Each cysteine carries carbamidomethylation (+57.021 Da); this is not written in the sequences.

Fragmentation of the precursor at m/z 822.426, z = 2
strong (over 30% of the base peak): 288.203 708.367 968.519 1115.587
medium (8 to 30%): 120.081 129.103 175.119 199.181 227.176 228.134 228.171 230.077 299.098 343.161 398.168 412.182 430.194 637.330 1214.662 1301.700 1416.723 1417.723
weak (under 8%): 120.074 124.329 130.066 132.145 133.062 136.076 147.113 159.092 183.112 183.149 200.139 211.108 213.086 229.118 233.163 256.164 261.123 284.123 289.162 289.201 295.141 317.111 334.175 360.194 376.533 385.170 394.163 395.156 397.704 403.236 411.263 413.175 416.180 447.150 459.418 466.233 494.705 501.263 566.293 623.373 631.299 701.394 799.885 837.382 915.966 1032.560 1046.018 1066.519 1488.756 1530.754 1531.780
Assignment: INDSVFFLAAYDLR (99%)
Mods: none; Chemical formula: C77H114N18O22; Calculated mass: 1642.8355 Da; Explained intensity: 65%; Cleavages seen: 11 of 13; Protein match: Tubulin-specific chaperone C (TBCC, Q15814); Neutral mass: 1642.837 Da; Residues whose order the peaks leave open: F7-L8, Y11-D12
Fragment annotation: 120.081 (F immonium), 136.076 (Y immonium), 175.119 (y1), 200.139 (a2), 211.108 (b2-NH3), 228.134 (b2), 229.118 (int(DL)), 230.077 (int(ND)), 256.164 (int(LAA)), 288.203 (y2), 299.098 (int(NDS-H2O)), 317.111 (int(NDS)), 334.175 (int(SVF)), 343.161 (b3), 403.236 (int(FLAA)), 412.182 (b4-H2O), 416.180 (int(NDSV)), 430.194 (b4), 566.293 (y4), 637.330 (y5), 708.367 (y6), 968.519 (y8), 1115.587 (y9), 1214.662 (y10), 1416.723 (y12), 1417.723 (y12+i), 1530.754 (y13)

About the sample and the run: Derived from Homo sapiens. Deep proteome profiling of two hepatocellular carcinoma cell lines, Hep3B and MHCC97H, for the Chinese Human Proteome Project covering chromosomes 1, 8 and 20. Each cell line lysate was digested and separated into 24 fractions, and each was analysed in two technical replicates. Experimental condition: run type: fraction series; strain: MHCC97H; material: cells; health: hepatocellular carcinoma; method: Q Exactive, data-dependent LC-MS/MS; fraction: fraction 15. Fragmentation: HCD.